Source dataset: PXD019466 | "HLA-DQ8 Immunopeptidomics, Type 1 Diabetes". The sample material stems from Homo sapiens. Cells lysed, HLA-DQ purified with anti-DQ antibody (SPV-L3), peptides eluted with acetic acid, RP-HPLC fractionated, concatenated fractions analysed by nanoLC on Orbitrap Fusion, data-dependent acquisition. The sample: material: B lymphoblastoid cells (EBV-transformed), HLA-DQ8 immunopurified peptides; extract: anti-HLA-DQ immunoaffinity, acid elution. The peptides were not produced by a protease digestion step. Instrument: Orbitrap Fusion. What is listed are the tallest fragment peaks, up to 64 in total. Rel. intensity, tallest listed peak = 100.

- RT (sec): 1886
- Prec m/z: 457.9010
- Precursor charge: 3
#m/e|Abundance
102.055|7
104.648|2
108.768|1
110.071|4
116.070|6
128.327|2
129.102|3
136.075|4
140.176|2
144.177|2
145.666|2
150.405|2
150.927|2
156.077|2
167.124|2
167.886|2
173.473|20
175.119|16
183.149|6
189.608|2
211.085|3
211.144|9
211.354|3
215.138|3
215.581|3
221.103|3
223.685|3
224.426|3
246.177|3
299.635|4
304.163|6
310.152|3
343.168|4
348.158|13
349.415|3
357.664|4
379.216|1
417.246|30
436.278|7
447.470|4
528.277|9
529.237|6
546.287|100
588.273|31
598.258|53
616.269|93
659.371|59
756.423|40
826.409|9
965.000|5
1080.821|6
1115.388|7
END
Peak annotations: 175.12 is y1 +R; 304.16 is y2 +E; 417.25 is y3 +L; 546.29 is y4 +E; 659.37 is y5 +L; 756.42 is y6 +P; 343.17 is b3 +GRE; 529.24 is b5 +EG; 616.27 is b6 +S; 826.41 is b8 +PL; 528.28 is y4-H2O; 598.26 is b6-H2O; 299.64 is b6-H2O²⁺; 348.16 is b7-H2O²⁺; 588.27 is a6; 183.15 is int(PL-CO); 211.14 is int(PL); 102.06 is immonium E
Peptide matches:
* GREEGSPLELER, very high, 99%
PTMs: none; Chemical formula: C56H94N18O22; Theoretical neutral mass: 1370.6790 Da; Precursor mass error: +1.6 ppm; Bond coverage: 8 of 11; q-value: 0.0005; Source protein: Amino acid transporter heavy chain SLC3A2 (SLC3A2, P08195); Position in protein: 602-613; Precursor neutral mass: 1370.681 Da